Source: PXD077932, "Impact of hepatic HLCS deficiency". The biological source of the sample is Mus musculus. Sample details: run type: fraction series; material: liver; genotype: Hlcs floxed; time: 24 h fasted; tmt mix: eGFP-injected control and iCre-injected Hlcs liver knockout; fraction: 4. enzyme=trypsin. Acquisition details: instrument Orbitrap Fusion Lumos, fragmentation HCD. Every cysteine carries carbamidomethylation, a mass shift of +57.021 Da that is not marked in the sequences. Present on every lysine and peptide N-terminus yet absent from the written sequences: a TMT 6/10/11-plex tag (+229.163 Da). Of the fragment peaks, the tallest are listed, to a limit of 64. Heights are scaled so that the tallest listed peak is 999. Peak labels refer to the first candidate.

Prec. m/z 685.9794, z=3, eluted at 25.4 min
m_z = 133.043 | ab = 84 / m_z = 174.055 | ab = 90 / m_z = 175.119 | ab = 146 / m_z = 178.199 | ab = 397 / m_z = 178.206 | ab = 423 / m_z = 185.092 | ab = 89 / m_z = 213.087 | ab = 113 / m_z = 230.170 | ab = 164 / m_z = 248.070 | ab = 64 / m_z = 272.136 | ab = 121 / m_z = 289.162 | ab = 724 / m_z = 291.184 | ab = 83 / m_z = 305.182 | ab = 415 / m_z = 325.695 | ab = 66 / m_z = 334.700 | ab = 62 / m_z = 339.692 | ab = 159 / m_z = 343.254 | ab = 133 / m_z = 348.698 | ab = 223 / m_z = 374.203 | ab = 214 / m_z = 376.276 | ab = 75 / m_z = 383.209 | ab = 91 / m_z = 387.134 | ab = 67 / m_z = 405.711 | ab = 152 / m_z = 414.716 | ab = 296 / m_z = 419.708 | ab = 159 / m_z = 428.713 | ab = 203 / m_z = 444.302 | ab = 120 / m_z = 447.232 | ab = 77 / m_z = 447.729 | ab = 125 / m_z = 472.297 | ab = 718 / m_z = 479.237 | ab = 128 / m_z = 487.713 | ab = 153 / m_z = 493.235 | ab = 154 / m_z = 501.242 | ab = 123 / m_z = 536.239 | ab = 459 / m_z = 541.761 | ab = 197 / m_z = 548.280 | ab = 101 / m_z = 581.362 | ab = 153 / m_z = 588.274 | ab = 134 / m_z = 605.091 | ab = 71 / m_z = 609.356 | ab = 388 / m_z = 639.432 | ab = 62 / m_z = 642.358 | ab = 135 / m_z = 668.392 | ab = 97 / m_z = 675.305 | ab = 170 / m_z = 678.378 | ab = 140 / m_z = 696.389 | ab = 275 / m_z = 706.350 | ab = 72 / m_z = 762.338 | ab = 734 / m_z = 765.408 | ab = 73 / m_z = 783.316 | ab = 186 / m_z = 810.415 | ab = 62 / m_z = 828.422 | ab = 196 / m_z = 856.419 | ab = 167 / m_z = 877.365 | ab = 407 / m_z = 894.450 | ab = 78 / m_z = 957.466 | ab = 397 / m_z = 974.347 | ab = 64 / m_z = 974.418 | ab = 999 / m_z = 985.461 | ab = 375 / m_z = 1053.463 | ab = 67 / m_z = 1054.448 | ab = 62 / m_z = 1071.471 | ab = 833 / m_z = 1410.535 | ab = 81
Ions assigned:
y1 175.119
y2 289.162
y4 501.242
y5 588.274
y6 675.305
y7 762.338
y8 877.365
y9 974.418
y9++ 487.713
y10 1071.471
y10++ 536.239
b1 343.254
b2 472.297
b3 609.356
b3++ 305.182
b4 696.389
b4++ 348.698
b5 856.419
b5++ 428.713
b6 985.461
b6++ 493.235
b7++ 541.761
y2-NH3 272.136
y10-H2O 1053.463
y10-NH3 1054.448
b4-H2O 678.378
b4-H2O++ 339.692
b5-H2O++ 419.708
a2 444.302
a3 581.362
a4 668.392
a5 828.422
a6 957.466
int(SP) 185.092
int(PD) 213.087
int(SC) 248.070
int(CEP) 387.134
imm(C(cam)) 133.043
tag ion 230.170
Call: LEHSCEPPDSSSPDNR (99%)
Elemental formula: C80[13C]4H131N24[15N]O33S | Theoretical neutral mass: 2054.9166 Da | Error: -0.1 ppm | Protein match: Interleukin-1 receptor-associated kinase 4 (Irak4, Q8R4K2) | Protein positions: 141-156 | Taxon: Mus musculus | Observed mass: 2054.916 Da